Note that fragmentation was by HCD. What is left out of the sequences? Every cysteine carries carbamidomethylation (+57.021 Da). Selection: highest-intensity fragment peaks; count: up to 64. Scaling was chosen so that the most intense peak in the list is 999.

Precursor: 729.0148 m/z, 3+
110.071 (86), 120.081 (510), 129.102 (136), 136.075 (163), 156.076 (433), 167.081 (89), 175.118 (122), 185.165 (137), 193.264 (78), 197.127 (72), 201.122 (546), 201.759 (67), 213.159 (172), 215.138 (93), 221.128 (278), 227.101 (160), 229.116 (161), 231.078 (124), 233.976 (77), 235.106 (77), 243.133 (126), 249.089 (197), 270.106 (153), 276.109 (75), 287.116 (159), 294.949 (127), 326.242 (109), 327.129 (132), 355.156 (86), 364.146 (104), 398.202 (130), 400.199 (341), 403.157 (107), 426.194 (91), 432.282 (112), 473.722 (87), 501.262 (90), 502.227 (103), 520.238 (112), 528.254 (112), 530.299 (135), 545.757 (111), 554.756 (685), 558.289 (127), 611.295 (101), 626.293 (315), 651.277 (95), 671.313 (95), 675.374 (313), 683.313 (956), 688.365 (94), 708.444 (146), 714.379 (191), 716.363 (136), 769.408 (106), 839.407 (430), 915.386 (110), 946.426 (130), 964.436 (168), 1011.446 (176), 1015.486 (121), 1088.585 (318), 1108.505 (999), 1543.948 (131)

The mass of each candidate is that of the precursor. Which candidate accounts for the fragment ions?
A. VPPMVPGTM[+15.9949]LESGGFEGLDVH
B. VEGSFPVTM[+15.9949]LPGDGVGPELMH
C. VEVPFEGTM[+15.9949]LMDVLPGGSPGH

The answer is B.

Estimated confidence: confident, 99%
Labelled peaks:
ion	m/z
H immonium	110.07
F immonium	120.08
y1	156.08
PV internal	197.13
a2	201.12
EL-28 internal	215.14
PE internal	227.10
b2	229.12
TM[+15.9949]-18 internal	231.08
SF internal	235.11
EL internal	243.13
TM[+15.9949] internal	249.09
PGD internal	270.11
y2	287.12
PGDG internal	327.13
b4-18	355.16
y3	400.20
PGDGV internal	426.19
b5-18	502.23
b5	520.24
y11-18^2	545.76
y11^2	554.76
PVTM[+15.9949]L internal	558.29
y12^2	611.30
y5	626.29
y6	683.31
a7	688.37
b7	716.36
y8	839.41
b9-18	946.43
b9	964.44
y10	1011.45
y11	1108.51